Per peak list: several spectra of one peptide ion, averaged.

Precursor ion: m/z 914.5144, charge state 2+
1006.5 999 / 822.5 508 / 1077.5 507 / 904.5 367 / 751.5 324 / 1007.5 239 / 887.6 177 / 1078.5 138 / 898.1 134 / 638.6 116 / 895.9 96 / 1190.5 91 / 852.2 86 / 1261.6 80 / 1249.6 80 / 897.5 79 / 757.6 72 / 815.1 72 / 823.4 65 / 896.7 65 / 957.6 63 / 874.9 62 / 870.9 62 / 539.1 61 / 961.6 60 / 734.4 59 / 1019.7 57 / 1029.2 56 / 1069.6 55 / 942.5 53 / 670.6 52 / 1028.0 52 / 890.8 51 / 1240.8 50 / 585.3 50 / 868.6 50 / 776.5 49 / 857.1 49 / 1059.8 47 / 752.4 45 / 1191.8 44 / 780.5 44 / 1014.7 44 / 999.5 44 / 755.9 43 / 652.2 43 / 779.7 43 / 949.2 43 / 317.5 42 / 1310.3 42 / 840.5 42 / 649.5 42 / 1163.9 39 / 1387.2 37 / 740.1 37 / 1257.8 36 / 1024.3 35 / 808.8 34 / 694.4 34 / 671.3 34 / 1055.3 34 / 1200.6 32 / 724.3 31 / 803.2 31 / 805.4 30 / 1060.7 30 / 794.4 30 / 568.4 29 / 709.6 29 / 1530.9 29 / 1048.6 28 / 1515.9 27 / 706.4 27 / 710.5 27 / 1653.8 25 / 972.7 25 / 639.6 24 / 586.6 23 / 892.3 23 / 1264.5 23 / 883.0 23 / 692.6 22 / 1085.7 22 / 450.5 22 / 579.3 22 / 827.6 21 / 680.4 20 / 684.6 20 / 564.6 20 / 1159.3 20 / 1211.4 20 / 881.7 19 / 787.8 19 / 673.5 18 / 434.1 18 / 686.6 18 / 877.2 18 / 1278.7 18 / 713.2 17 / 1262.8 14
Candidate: VIQLLAIAPETEDFLR, probability 99%
Molecular formula: C84H138N20O25 | Explained intensity: 46% | From protein: RNA polymerase II elongation factor ell1 (ell1, Q9P7X2) | Species: Schizosaccharomyces pombe | Stretches of unproven order: V1-A6, P9-E10, T11-E12, D13-L15
Assigned peaks:
1006.5 → y8
822.5 → b8
1077.5 → y9
751.5 → b7
1007.5 → y8 13C
1078.5 → y9 13C
638.6 → b6
1190.5 → y10
823.4 → b8 13C
734.4 → b7-NH3
752.4 → b7 13C
780.5 → y6
805.4 → b8-NH3
1048.6 → b10
1653.8 → b15
639.6 → b6 13C
1278.7 → b12

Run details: Sample organism: Schizosaccharomyces pombe. Fragmentation was carried out by CID. Fragment masses are of low resolution, good to about 0.5 m/z.